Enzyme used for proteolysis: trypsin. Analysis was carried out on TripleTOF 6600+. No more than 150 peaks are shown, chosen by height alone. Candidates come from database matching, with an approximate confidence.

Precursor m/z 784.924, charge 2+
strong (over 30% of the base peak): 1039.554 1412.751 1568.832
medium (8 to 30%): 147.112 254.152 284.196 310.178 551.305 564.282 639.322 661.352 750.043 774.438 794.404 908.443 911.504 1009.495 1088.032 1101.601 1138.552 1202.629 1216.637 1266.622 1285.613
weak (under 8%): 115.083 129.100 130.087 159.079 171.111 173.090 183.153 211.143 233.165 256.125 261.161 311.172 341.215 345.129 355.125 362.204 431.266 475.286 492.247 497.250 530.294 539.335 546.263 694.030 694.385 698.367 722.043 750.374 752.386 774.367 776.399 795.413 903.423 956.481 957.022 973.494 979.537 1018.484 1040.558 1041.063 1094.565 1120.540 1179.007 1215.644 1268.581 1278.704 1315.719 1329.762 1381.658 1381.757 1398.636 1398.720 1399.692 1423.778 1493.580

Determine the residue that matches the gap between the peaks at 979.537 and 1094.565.
Delta = 115.028; match: aspartate (D) (residue mass 115.027).

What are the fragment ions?
* 147.112 = y1 +K
* 362.204 = y4 +SGA
* 475.286 = y5 +I
* 661.352 = y7 +AD
* 774.438 = y8 +L
* 911.504 = y9 +H
* 1039.554 = y10 +Q
* 1202.629 = y11 +Y
* 1315.719 = y12 +L
* 1412.751 = y13 +P
* 254.152 = b3 +GVP
* 530.294 = b5 +LY
* 979.537 = b9
* 1094.565 = b10 +D
* 130.087 = y1-NH3
* 698.367 = y13-NH3++
* 639.322 = b12-NH3++
* 129.100 = a2
* 776.399 = parent-NH3++
* 1040.558 = y10 13C

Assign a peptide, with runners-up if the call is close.
GVPLYQHLADISGAK
Confidence: 99%
Another precursor seems to contribute: AVIFETNGGELQYK/2 at m/z 784.90, with b3 284.196, y2 310.178, b4 431.266, y7 794.404, y8 908.443, y9 1009.495, b10 1018.484, y11 1285.613